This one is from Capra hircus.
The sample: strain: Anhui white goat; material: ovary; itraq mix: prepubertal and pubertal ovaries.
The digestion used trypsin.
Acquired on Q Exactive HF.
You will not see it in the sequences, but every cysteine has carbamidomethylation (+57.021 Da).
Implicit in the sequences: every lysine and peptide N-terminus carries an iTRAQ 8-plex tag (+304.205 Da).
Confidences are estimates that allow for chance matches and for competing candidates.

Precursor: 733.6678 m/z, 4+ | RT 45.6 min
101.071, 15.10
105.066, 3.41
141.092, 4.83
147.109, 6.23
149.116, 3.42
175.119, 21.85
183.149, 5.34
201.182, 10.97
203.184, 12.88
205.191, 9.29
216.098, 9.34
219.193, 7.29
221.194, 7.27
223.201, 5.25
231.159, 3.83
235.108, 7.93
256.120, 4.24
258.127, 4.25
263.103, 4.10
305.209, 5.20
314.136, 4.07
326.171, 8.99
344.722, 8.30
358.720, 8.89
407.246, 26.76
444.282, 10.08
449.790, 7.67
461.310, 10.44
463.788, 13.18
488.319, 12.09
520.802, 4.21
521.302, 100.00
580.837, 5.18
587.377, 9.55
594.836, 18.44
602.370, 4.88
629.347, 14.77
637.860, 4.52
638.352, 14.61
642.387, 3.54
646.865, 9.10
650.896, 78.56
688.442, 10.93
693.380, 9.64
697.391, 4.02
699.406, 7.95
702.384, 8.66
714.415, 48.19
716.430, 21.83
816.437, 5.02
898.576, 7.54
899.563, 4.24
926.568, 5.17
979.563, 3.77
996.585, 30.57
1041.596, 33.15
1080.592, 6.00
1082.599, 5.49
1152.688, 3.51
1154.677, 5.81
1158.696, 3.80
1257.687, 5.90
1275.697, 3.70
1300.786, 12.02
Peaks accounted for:
175.119	y1
488.319	y4
714.415	y6
602.370	y8 2+
1300.786	y9
650.896	y9 2+
461.310	b1
231.159	b1 2+
716.430	b4
358.720	b4 2+
407.246	b5 2+
926.568	b6
463.788	b6 2+
1041.596	b7
521.302	b7 2+
594.836	b8 2+
1275.697	b9
638.352	b9 2+
702.384	b10 2+
816.437	b12 2+
697.391	y6-NH3
642.387	y9-NH3 2+
699.406	b4-NH3
1257.687	b9-H2O
629.347	b9-H2O 2+
693.380	b10-H2O 2+
688.442	a4
898.576	a6
216.098	SQ internal
235.108	FS internal
263.103	DF internal
314.136	PES internal
326.171	PID internal
587.377	PGK internal
101.071	imm Q
305.209	whole tag
Putative peptide: RPSAPIDFSQIDPGKPESILR
Probability correct: 99%
Modifications: only the fixed ones
Elemental formula: C117[13C]14H215N35[15N]2O38
Theoretical neutral mass: 2930.6439 Da
Bonds covered: 13 of 20
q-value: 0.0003
Precursor neutral mass: 2930.642 Da
Order not shown by the fragments: P2-A4, I11-D12, G14-K15, P16-E17, S18-L20